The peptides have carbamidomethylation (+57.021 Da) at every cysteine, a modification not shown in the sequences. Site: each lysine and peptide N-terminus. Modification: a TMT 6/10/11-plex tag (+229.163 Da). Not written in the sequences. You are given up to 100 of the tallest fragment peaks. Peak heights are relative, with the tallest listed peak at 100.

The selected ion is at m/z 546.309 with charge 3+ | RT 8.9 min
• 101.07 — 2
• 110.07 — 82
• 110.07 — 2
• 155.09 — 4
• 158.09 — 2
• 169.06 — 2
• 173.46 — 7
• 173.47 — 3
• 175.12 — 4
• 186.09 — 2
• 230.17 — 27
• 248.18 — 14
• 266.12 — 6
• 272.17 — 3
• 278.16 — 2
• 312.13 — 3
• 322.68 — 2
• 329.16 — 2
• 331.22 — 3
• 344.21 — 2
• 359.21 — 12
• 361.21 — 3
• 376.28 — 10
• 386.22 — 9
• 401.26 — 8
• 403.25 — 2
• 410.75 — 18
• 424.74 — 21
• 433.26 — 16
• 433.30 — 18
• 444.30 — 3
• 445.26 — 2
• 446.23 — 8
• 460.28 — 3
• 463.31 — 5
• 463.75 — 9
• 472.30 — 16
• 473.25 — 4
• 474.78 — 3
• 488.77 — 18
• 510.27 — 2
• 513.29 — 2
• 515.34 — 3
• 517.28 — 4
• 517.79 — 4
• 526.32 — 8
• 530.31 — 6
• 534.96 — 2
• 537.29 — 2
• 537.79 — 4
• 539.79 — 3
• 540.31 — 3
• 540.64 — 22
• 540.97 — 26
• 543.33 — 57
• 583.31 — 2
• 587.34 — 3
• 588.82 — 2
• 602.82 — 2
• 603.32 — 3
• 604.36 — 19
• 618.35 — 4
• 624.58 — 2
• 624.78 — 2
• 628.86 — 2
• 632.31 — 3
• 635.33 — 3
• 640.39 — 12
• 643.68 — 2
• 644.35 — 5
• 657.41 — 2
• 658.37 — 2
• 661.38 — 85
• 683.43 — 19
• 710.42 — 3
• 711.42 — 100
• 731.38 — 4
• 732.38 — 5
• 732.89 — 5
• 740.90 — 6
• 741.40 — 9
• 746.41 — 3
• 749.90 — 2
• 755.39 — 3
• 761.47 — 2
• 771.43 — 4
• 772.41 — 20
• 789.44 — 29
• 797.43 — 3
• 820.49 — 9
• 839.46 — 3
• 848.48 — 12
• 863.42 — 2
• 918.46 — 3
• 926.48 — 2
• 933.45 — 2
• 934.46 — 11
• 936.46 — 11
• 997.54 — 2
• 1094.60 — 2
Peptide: ELAPAHQGGNGK
Confidence in the match: confident
PTMs: only the fixed ones | Formula: C65[13C]8H119N19[15N]2O21 | Calculated monoisotopic mass: 1635.9098 Da | Intensity explained: 72% | Backbone bonds with an ion: 10 of 11 | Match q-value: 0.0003 | Source protein: Putative cell wall protein (CTHT_0063570, G0SEF6) | Position in protein: 330-341 | Organism: Chaetomium thermophilum | Neutral mass: 1635.905 Da | Residues whose order the peaks leave open: G9-N10
Peaks accounted for: [(101.07, "immonium Q"), (110.07, "immonium H"), (158.09, "internal QG-28"), (186.09, "internal QG"), (230.17, "intact tag"), (266.12, "internal HQ"), (322.68, "y5-17^2"), (331.22, "a1"), (359.21, "b1"), (376.28, "y1"), (424.74, "b6^2"), (433.30, "y2"), (444.30, "a2"), (463.75, "y7^2"), (472.30, "b2"), (488.77, "b7^2"), (515.34, "a3"), (517.28, "b8^2"), (517.79, "b8^2 iso1"), (530.31, "y3-17"), (540.31, "precursor-18^3"), (540.64, "precursor-17^3"), (540.97, "precursor-17^3 iso1"), (543.33, "b3"), (583.31, "y10^2"), (587.34, "y4-17"), (602.82, "b10^2"), (604.36, "y4"), (640.39, "b4"), (644.35, "y5-17"), (661.38, "y5"), (683.43, "a5"), (711.42, "b5"), (772.41, "y6-17"), (789.44, "y6"), (820.49, "a6"), (848.48, "b6"), (997.54, "y8"), (1094.60, "y9")]

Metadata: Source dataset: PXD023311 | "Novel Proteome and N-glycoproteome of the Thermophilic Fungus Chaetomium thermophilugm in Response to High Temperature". Source organism: Thermochaetoides thermophila. Recorded for this sample: strain: CGMCC 3.17990; material: mycelium; medium: CCM medium; time: 3 days growth; temperature: 30, 50 and 55 °C mixed in one TMT set; fraction: 17. The protease here was trypsin. Run on Q Exactive Plus, fragmented with HCD.